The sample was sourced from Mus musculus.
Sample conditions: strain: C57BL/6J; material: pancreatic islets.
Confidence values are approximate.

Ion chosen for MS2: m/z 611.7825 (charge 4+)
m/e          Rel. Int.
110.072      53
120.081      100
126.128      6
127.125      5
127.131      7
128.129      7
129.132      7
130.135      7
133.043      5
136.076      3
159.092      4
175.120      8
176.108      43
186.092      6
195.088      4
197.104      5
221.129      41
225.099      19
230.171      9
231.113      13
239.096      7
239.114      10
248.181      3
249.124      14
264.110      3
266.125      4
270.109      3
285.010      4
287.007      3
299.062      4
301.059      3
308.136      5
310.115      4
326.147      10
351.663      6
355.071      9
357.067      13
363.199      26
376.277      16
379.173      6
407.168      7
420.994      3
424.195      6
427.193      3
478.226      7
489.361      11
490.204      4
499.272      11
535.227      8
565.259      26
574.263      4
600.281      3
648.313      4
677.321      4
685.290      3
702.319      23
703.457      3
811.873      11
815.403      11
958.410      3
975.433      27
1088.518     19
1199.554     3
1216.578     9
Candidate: FTFTSHTPGDHQIC(cam)LHSN(deam)STR
Conf.: very high
Formula: C104H154N32O35S
Monoisotopic mass: 2443.0975 Da
Matched intensity: 69%
From protein: Transmembrane emp24 domain-containing protein 4 (Tmed4, Q8R1V4)
Precursor neutral mass: 2443.101 Da
Residues whose order the peaks leave open: F1-T2, F3-T7, P8-D10, S19-T20
Annotation: 120.081: imm. F; 110.072: imm. H; 221.129: a2; 975.433: y8; 565.259: y5; 363.199: y3; 702.319: y6; 1088.518: y9; 225.099: internal-SH; 249.124: b2; 231.113: b2-H2O; 815.403: y7; 811.873: y14++; 239.114: internal-HT; 326.147: internal-TSH; 1216.578: y10; 535.227: internal-PGDHQ; 175.120: y1; 478.226: y4; 407.168: internal-PGDH; 351.663: y6++; 197.104: internal-SH-CO; 308.136: internal-TSH-H2O; 133.043: imm. C(cam); 677.321: y11++; 648.313: internal-PGDHQI; 266.125: internal-HQ; 310.115: internal-GDH; 427.193: internal-TSHT; 1199.554: y10-NH3; 685.290: y6-NH3; 600.281: y10-NH3++; 270.109: internal-PGD